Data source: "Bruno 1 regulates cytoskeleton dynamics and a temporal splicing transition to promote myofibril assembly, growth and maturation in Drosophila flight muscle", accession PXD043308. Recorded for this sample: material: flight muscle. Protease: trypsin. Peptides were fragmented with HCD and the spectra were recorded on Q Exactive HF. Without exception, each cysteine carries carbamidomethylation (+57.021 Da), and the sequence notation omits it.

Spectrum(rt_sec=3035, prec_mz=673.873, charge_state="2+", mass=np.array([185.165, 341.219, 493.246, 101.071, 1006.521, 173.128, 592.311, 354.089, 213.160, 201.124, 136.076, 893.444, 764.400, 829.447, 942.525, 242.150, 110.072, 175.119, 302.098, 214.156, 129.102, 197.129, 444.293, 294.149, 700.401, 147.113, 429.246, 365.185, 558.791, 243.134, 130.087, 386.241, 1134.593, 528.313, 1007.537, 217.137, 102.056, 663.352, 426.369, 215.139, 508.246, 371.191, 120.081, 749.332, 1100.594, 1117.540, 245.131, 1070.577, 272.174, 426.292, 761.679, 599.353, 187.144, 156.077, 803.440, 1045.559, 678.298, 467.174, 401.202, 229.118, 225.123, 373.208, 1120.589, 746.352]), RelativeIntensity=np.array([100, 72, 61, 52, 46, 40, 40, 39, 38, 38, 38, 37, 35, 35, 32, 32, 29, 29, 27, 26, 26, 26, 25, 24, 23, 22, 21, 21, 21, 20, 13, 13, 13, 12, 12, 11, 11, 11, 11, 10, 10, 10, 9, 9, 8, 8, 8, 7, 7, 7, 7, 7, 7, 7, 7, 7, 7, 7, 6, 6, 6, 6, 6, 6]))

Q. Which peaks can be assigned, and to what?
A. 147.113 [y1+ +K] | 294.149 [y2+ +M[Oxidation]] | 365.185 [y3+ +A] | 493.246 [y5+ +GA] | 592.311 [y6+ +V] | 663.352 [y7+ +A] | 764.400 [y8+ +T] | 893.444 [y9+ +E] | 1006.521 [y10+ +L] | 1134.593 [y11+ +Q] | 213.160 [b2+ +VI] | 341.219 [b3+ +Q] | 129.102 [y1-H2O+] | 130.087 [y1-NH3+] | 429.246 [y5-CH4SO+] | 528.313 [y6-CH4SO+] | 599.353 [y7-CH4SO+] | 700.401 [y8-CH4SO+] | 829.447 [y9-CH4SO+] | 942.525 [y10-CH4SO+] | 558.791 [y11-H2O++] | 185.165 [a2+] | 214.156 [internal-IQ-CO] | 215.139 [internal-LE-CO] | 225.123 [internal-LE-H2O] | 242.150 [internal-IQ] | 243.134 [internal-LE] | 371.191 [internal-QLE] | 401.202 [internal-ETAV] | 101.071 [imm(Q)] | 102.056 [imm(E)]

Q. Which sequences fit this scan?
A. VIQLETAVGAAM[Oxidation]K, 99%